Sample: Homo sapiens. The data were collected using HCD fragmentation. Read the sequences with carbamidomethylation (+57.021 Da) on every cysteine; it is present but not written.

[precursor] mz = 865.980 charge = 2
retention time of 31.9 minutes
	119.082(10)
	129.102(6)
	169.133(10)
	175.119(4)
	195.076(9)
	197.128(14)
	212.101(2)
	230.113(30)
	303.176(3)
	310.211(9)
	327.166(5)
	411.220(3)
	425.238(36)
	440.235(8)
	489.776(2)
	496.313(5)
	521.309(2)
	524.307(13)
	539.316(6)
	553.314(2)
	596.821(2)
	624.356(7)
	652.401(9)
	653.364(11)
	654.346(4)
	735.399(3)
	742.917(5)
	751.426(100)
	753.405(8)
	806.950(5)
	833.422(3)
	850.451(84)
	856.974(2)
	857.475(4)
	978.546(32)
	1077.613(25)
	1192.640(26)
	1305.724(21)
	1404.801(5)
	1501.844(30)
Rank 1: TQPVLDVKPEAIHQR (very strong)
Elemental formula: C76H127N23O23 | Matched intensity: 95% | Protein: Fructose-1,6-bisphosphatase isozyme 2 (FBP2, O00757) | Location: 300-314 | Protein's organism: Homo sapiens | Measured neutral mass: 1729.945 Da
Explained peaks: 169.133 [int. PV-CO], 175.119 [y1], 197.128 [int. PV], 212.101 [b2-H2O], 230.113 [b2], 303.176 [y2], 310.211 [int. PVL], 327.166 [b3], 411.220 [int. PEAI], 425.238 [int. PVLD], 440.235 [y3], 489.776 [b9++], 521.309 [b5-H2O], 524.307 [int. PVLDV], 539.316 [b5], 553.314 [y4], 596.821 [y10++], 624.356 [y5], 652.401 [int. PVLDVK], 653.364 [y11++], 654.346 [b6], 735.399 [b7-H2O], 742.917 [y13-NH3++], 751.426 [y13++], 753.405 [b7], 806.950 [y14-NH3++], 833.422 [y7-NH3], 850.451 [y7], 856.974 [precursor-H2O++], 857.475 [precursor-NH3++], 978.546 [b9], 1077.613 [y9], 1192.640 [y10], 1305.724 [y11], 1404.801 [y12], 1501.844 [y13]